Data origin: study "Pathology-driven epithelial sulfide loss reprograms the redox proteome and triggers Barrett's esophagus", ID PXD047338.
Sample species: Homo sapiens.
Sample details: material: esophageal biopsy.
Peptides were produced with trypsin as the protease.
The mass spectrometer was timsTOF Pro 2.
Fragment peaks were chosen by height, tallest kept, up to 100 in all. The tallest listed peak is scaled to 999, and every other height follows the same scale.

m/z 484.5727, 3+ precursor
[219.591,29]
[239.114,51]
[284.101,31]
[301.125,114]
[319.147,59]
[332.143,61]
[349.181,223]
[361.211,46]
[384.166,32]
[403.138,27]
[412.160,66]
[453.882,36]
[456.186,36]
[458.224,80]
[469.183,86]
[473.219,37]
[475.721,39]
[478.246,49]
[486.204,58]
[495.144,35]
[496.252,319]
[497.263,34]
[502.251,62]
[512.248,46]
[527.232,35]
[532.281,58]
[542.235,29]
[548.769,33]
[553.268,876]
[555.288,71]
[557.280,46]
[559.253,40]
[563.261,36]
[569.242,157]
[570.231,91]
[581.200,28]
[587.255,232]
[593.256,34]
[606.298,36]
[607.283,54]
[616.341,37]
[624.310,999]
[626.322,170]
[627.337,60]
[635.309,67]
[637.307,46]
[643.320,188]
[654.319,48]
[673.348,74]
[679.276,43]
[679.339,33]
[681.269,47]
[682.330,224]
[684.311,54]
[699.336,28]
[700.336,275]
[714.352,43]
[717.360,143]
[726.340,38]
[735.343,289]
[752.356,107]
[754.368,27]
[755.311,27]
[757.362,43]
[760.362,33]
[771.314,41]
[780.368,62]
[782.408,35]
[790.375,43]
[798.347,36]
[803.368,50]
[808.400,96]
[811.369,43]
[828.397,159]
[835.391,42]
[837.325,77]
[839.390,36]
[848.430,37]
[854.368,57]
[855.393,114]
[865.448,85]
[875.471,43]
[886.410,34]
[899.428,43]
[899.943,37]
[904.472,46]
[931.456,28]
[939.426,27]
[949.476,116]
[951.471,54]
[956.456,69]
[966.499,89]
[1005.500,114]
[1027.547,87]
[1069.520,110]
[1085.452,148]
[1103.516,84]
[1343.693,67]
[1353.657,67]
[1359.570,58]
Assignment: GQYHTLQAGFSSR
Probability: 0.99
Modifications: none
Share of listed intensity explained: 54%
Bonds covered: 7 of 12
Protein match: Plakophilin-3 (PKP3, Q9Y446)
Residues: 82-94
Protein's organism: Homo sapiens
Measured neutral mass: 1450.696 Da
Residues whose order the peaks leave open: G1-H4, S11-R13
Peaks accounted for:
| m/z | ion |
|---|---|
| 239.114 | HT internal |
| 349.181 | y3 |
| 469.183 | b4-NH3 |
| 478.246 | y4-H2O |
| 486.204 | b4 |
| 496.252 | y4 |
| 553.268 | y5 |
| 569.242 | b5-H2O |
| 570.231 | b5-NH3 |
| 587.255 | b5 |
| 606.298 | y6-H2O |
| 607.283 | y6-NH3 |
| 624.310 | y6 |
| 682.330 | b6-H2O |
| 700.336 | b6 |
| 735.343 | y7-NH3 |
| 752.356 | y7 |
| 811.369 | b7-NH3 |
| 828.397 | b7 |
| 848.430 | y8-NH3 |
| 865.448 | y8 |
| 899.428 | b8 |
| 939.426 | b9-NH3 |
| 949.476 | y9-NH3 |
| 956.456 | b9 |
| 966.499 | y9 |
| 1103.516 | b10 |